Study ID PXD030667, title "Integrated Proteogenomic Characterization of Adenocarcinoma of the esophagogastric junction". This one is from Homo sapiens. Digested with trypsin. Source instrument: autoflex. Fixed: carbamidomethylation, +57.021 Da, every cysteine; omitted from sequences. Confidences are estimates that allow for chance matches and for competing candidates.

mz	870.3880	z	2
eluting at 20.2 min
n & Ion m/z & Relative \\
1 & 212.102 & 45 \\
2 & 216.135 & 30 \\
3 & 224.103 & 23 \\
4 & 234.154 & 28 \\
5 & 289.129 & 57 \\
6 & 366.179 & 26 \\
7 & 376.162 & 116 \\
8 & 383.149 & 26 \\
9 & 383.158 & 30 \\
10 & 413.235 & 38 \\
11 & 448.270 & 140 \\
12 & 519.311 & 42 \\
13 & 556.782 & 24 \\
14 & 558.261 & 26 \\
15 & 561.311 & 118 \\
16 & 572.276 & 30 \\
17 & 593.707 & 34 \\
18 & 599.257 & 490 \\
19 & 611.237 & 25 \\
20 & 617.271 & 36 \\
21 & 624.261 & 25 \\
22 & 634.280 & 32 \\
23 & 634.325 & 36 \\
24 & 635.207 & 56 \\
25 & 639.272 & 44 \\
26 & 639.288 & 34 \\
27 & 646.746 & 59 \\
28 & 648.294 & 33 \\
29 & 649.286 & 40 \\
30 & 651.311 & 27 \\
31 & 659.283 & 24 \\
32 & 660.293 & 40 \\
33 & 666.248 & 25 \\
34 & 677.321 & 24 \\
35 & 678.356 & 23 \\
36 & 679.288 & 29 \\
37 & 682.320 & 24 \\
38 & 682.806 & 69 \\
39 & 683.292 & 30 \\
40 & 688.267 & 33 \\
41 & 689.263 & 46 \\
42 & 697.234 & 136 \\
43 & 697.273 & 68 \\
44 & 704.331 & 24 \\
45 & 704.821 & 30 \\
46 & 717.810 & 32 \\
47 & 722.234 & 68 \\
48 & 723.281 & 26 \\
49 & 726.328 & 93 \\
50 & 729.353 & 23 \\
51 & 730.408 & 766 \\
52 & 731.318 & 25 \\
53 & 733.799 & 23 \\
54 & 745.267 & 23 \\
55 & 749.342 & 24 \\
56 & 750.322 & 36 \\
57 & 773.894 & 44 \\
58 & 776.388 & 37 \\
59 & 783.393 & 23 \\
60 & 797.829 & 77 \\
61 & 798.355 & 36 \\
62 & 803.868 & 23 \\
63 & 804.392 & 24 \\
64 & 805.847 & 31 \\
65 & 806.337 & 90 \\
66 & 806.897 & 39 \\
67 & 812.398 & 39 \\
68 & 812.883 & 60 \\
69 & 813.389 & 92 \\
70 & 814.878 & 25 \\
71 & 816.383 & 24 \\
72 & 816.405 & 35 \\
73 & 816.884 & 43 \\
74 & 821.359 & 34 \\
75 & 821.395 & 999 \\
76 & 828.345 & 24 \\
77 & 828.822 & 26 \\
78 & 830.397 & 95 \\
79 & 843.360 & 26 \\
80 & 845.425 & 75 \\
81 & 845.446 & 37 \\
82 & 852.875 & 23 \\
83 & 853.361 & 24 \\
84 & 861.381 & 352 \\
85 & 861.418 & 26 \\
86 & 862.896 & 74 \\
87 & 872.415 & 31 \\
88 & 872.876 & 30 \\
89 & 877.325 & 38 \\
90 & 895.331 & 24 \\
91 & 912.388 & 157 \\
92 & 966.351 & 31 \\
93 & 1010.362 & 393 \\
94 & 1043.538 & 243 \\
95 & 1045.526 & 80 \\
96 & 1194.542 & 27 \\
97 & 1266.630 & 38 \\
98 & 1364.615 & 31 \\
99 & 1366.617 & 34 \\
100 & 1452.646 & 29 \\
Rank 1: KCSPGS[Phospho]PTDPNATLSK 0.99
PTMs: phosphorylation on S6 | Calculated mass: 1738.7597 Da | Precursor error: +1.0 ppm | Explained intensity: 67% | Bonds covered: 10 of 15 | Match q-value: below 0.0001 | Source protein: Forkhead box protein J2 (FOXJ2, Q9P0K8) | Protein positions: 41-56 | Protein's organism: Homo sapiens | Order not shown by the fragments: G5-S6, P7-T8, P10-N11, L14-K16
Identified fragments:
212.102 → int(PN)
216.135 → y2-H2O
289.129 → b2
376.162 → b3
448.270 → y4
519.311 → y5
556.782 → y11-H3PO4²⁺
599.257 → b6-H3PO4
611.237 → b11²⁺
634.280 → y12²⁺
635.207 → int(PGS[Phospho]PTD)
646.746 → b12²⁺
648.294 → b13-H3PO4²⁺
682.806 → y13²⁺
688.267 → b13-H2O²⁺
697.234 → b6
697.273 → b13²⁺
704.821 → b14-H3PO4²⁺
717.810 → y14-NH3²⁺
726.328 → y14²⁺
730.408 → y7
797.829 → y15-NH3²⁺
806.337 → y15²⁺
821.395 → parent-H3PO4²⁺
845.446 → y8
861.381 → parent-H2O²⁺
877.325 → b8-H2O
895.331 → b8
912.388 → b9-H3PO4
1010.362 → b9
1043.538 → y10
1194.542 → b12-H3PO4
1266.630 → y13-H3PO4
1364.615 → y13